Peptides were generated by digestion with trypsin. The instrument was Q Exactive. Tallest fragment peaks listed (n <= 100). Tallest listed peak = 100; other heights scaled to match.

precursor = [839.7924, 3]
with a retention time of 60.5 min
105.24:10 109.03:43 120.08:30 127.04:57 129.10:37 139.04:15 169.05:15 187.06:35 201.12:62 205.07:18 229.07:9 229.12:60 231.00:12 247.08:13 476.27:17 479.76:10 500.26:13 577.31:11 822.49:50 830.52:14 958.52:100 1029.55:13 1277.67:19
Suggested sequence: VETGIIKPGM[+15.9949]VVTFAPANVTTEVK
Probability correct: 85%
Other possibilities: -
Formula: C113H189N27O35S
Theoretical neutral mass: 2516.3560 Da
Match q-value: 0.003
Source protein: Elongation factor 1-alpha (AFUA_1G06390, Q4WJD2)
Position in protein: 300-323
Measured neutral mass: 2516.355 Da
Residues the ladder does not order: V1-E2, T3-V12, T13-F14, P16-V19, T21-K24
Peak identities: imm F at 120.08 | y(1)-H2O at 129.10 | a(2) at 201.12 | b(2) at 229.12 | y(4) at 476.27 | y(9)^2 at 479.76 | y(5) at 577.31 | y(9) at 958.52 | y(10) at 1029.55 | y(12) at 1277.67